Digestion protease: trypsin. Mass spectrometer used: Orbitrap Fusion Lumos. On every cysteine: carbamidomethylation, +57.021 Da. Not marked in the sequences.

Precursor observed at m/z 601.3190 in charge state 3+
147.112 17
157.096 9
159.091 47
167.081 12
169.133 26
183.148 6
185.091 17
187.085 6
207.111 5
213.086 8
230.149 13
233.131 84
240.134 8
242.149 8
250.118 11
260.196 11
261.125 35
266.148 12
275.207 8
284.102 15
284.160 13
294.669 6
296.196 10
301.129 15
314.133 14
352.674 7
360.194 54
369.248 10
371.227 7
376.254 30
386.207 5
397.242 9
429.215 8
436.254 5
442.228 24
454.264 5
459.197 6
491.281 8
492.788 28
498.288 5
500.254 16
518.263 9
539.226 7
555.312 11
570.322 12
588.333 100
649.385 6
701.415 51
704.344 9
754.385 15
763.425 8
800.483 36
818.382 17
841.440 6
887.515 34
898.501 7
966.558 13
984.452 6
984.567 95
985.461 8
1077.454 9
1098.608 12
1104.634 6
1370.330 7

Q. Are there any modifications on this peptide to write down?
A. Yes, the peptide is modified: oxidation on M1.

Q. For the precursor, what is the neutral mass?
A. With 1.00728 as the proton mass, (m/z − 1.00728) × 3 = 1800.935 Da.

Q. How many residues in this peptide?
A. The peptide has 16 residues.

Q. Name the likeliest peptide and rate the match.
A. M[Oxidation]IVSAWNPSVLPDTKK
Match probability: 99%

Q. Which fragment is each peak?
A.
147.112 y1
157.096 int PS-CO
159.091 imm(W)
167.081 int PS-H2O
185.091 int PS
213.086 int PD
230.149 int TK
233.131 a2
261.125 b2
266.148 int PSV-H2O
275.207 y2
284.160 int PSV
294.669 y5 2+
296.196 b3-CH4SO
301.129 int WN
314.133 int PDT
360.194 b3
371.227 int IVSA
376.254 y3
397.242 int PSVL
429.215 b4-H2O
442.228 int PDTK
454.264 b5-CH4SO
459.197 int SAWN
491.281 y4
492.788 y9 2+
500.254 b5-H2O
518.263 b5
570.322 y5-H2O
588.333 y5
701.415 y6
704.344 b6
754.385 b7-CH4SO
800.483 y7
818.382 b7
887.515 y8
966.558 y9-H2O
984.452 b9-H2O
984.567 y9
985.461 b9-H2O isotope
1098.608 y10